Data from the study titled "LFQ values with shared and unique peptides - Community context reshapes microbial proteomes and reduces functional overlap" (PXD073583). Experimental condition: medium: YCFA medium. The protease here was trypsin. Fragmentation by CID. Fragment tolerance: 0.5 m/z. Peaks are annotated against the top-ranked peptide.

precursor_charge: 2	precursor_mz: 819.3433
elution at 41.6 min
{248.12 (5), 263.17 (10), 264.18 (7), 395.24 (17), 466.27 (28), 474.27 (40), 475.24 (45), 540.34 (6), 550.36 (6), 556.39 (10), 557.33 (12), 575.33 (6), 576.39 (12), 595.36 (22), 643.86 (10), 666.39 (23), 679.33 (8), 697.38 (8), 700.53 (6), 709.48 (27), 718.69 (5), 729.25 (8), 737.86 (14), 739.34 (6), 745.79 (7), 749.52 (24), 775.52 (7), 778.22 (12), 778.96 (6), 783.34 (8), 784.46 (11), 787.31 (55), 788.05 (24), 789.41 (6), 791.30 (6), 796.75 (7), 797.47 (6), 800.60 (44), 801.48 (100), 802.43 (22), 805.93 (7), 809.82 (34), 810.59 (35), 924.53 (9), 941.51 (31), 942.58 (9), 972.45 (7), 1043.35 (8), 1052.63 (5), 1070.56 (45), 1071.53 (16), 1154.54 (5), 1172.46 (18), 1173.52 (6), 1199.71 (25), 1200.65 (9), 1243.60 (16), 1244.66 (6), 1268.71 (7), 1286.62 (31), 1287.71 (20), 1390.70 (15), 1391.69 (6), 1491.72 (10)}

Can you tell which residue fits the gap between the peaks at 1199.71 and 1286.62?
A gap of 86.91 fits serine (S), residue mass 87.03.

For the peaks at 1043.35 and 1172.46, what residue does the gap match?
Taking the difference yields 129.11, in agreement with glutamate (E), residue mass 129.04.

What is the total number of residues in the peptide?
Residues: 14.

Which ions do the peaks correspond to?
248.12	y2
395.24	y3
466.27	y4
540.34	a5
550.36	b5-H2O
595.36	y5
643.86	y11++
666.39	y6
679.33	b6-H2O
697.38	b6
700.53	y12-H2O++
709.48	y12++
737.86	y13++
797.47	a7
810.59	prec-H2O++
924.53	y8-NH3
941.51	y8
942.58	y8 13C
972.45	b8
1043.35	b9
1052.63	y9-H2O
1070.56	y9
1071.53	y9 13C
1154.54	b10-H2O
1172.46	b10
1173.52	b10 13C
1199.71	y10
1200.65	y10 13C
1243.60	b11
1244.66	b11 13C
1268.71	y11-H2O
1286.62	y11
1287.71	y11 13C
1390.70	b12
1391.69	b12 13C
1491.72	b13

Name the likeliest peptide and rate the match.
* YGMSEEQM(+15.99)AEAFTK | very strong

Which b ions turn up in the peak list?
b6, b8, b9, b10, b11, b12 and b13.

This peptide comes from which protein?
Diaminopimelate decarboxylase (SAMN02745229_00903, A0A1M5W4P7, Butyrivibrio fibrisolvens), residues 162 to 175.

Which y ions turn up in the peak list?
y2, y3, y4, y5, y6, y8, y9, y10, y11, y12 and y13.

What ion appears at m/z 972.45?
m/z 972.45: b8, the first 8 residues (YGMSEEQM), charge 1+.